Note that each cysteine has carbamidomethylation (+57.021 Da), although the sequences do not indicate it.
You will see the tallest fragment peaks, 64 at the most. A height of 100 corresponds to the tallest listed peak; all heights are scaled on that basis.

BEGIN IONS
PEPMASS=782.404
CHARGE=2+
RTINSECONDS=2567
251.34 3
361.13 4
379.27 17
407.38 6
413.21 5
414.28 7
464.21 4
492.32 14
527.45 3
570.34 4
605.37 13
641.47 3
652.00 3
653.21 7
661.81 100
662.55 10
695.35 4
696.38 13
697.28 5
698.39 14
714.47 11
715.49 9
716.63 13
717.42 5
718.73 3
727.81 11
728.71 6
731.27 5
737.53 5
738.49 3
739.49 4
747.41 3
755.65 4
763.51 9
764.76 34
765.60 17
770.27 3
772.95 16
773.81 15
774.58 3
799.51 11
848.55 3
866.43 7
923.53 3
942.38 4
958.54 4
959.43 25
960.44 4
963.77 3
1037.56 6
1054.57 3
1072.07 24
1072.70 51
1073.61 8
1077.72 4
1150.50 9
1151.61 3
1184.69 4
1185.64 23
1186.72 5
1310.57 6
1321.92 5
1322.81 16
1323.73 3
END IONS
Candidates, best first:
1) IQHILCTGNLCTK[Label:13C(6)] 99%
Molecular formula: C59[13C]6H112N20O20S2 | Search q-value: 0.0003 | Protein match: Vacuolar protein sorting-associated protein 29 (Vps29, Q9QZ88)
Annotated peaks: 361.13 [b3-H2O+]; 379.27 [b3+]; 414.28 [y3+]; 492.32 [b4+]; 527.45 [y4+]; 605.37 [b5+]; 641.47 [y5+]; 661.81 [y11++]; 698.39 [y6+]; 737.53 [a6+]; 747.41 [b6-H2O+]; 799.51 [y7+]; 848.55 [b7-H2O+]; 866.43 [b7+]; 923.53 [b8+]; 942.38 [y8-NH3+]; 959.43 [y8+]; 960.44 [y8+ isotope]; 1037.56 [b9+]; 1054.57 [y9-H2O+]; 1072.70 [y9+]; 1073.61 [y9+ isotope]; 1150.50 [b10+]; 1151.61 [b10+ isotope]; 1185.64 [y10+]; 1186.72 [y10+ isotope]; 1310.57 [b11+]; 1322.81 [y11+]; 1323.73 [y11+ isotope]

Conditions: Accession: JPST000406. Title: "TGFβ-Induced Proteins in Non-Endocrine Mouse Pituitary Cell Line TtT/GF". Sampled organism(s): Mus musculus. Conditions of this sample: strain: TtT/GF; material: cultured cells; silac mix: vehicle (light) and TGFβ (heavy); fraction: fraction 22. The protein sample was treated with trypsin for digestion. Measurements were performed with LTQ Orbitrap as the instrument. Fragments were measured at unit resolution, so match them within 0.5 m/z.